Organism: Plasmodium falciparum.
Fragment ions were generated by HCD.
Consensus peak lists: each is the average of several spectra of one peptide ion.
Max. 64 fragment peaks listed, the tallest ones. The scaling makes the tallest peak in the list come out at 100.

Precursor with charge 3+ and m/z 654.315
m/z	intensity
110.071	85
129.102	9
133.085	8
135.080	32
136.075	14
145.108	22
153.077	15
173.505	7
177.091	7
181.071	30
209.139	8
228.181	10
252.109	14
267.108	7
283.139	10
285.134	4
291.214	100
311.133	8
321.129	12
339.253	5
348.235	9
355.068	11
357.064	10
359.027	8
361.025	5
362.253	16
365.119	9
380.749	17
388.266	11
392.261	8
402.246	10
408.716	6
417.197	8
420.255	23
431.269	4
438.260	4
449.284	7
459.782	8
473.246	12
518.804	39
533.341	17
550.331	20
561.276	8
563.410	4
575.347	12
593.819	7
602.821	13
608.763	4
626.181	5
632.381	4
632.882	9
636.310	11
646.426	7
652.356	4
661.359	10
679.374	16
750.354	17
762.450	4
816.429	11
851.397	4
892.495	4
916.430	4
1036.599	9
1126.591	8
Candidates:
- [iTRAQ4plex]-AQEYNTM[Oxidation]FHETSAK[iTRAQ4plex] [very strong, 99%]
Formula: C79[13C]6H129N21[15N]2O28S
Matched intensity: 42%
Ions assigned:
110.071	85	imm. H
129.102	9	?
133.085	8	?
135.080	32	?
136.075	14	imm. Y
145.108	22	tag ion
153.077	15	?
173.505	7	?
177.091	7	?
181.071	30	?
209.139	8	?
228.181	10	?
252.109	14	?
267.108	7	?
283.139	10	?
285.134	4	?
291.214	100	y1
311.133	8	?
321.129	12	?
339.253	5	?
348.235	9	?
355.068	11	?
357.064	10	?
359.027	8	?
361.025	5	?
362.253	16	y2
365.119	9	?
380.749	17	?
388.266	11	?
392.261	8	?
402.246	10	?
408.716	6	y6(2+)
417.197	8	?
420.255	23	?
431.269	4	y3-H2O
438.260	4	?
449.284	7	y3
459.782	8	?
473.246	12	b3
518.804	39	?
533.341	17	?
550.331	20	y4
561.276	8	?
563.410	4	?
575.347	12	?
593.819	7	?
602.821	13	?
608.763	4	?
626.181	5	?
632.381	4	?
632.882	9	?
636.310	11	b4
646.426	7	?
652.356	4	?
661.359	10	y5-H2O
679.374	16	y5
750.354	17	b5
762.450	4	?
816.429	11	y6
851.397	4	b6
892.495	4	?
916.430	4	?
1036.599	9	?
1126.591	8	?